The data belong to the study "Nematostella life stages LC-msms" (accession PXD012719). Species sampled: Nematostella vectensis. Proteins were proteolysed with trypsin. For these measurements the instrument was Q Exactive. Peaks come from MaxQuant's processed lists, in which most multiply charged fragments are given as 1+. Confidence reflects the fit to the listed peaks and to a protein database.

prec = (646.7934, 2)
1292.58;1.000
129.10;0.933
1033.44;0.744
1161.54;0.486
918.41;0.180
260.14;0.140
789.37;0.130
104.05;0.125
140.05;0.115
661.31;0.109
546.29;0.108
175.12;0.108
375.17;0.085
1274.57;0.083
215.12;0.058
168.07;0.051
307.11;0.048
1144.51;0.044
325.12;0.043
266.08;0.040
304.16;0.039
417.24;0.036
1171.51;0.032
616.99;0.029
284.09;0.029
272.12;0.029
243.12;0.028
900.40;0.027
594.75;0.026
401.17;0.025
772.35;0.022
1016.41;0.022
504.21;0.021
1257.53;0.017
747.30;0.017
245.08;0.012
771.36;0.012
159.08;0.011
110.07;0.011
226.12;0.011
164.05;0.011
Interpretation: MKDEQDEIER
Conf.: secure
PTMs: none
Intensity explained: 69%
Backbone bonds with an ion: 9 of 9
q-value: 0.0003
Source protein: Calreticulin (NEMVEDRAFT_v1g61368, A7RK57)
Position in protein: 328-337
Stretches of unproven order: none
Peak identities: 104.05 immonium M, 175.12 y(1), 243.12 b(2)-NH3, 245.08 int. DE, 260.14 b(2), 304.16 y(2), 375.17 b(3), 417.24 y(3), 504.21 b(4), 546.29 y(4), 661.31 y(5), 747.30 b(6), 771.36 y(6)-H2O, 772.35 y(6)-NH3, 789.37 y(6), 900.40 y(7)-H2O, 918.41 y(7), 1016.41 y(8)-NH3, 1033.44 y(8), 1144.51 y(9)-NH3, 1161.54 y(9), 1292.58 precursor